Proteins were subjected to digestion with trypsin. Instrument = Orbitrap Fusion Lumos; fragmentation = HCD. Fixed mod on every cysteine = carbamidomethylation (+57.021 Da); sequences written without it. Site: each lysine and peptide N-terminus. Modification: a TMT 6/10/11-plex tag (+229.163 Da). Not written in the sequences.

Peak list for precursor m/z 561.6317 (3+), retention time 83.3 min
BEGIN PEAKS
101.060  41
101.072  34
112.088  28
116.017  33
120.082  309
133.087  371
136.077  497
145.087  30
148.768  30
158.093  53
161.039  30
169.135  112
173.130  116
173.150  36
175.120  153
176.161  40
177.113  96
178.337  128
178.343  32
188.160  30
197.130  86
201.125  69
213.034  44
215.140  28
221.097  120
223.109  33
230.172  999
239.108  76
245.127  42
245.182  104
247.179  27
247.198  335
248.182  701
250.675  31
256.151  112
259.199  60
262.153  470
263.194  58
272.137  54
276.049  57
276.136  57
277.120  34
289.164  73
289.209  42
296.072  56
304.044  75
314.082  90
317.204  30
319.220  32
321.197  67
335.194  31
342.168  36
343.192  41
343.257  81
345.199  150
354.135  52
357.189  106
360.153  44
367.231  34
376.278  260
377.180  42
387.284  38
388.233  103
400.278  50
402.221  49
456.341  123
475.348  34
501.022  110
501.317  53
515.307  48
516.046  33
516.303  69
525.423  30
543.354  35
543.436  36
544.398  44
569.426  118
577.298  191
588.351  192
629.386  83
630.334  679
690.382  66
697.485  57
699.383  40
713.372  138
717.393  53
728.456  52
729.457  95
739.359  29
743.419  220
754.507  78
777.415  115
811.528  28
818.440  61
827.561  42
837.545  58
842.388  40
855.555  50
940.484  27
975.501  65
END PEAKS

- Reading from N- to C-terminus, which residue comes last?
  Arginine, written R.

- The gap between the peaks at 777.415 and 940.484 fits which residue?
  With a residue mass of 163.063, tyrosine (Y) matches the gap of 163.069.

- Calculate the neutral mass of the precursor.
  First m/z − 1.00728, then × 3: 1681.873 Da.

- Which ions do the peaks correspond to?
  175.120 y1 | 262.153 y2 | 377.180 y3 | 577.298 y5 | 690.382 y6 | 777.415 y7 | 940.484 y8 | 345.199 b1 | 402.221 b2 | 515.307 b3 | 630.334 b4 | 743.419 b5 | 158.093 y1-17 | 245.127 y2-17 | 360.153 y3-17 | 975.501 b7-18 | 317.204 a1 | 112.088 R-17 immonium | 136.077 Y immonium | 230.172 cleaved tag

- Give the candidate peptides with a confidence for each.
  N(+0.98)GIDIYSLTVDSR
Confidence: 0.99

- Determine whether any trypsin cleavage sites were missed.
  The peptide contains none.

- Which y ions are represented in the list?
  y1, y2, y3, y5, y6, y7 and y8.

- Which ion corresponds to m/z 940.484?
  The peak at m/z 940.484 is the ion y8, which here means the last 8 residues (YSLTVDSR), charge 1+.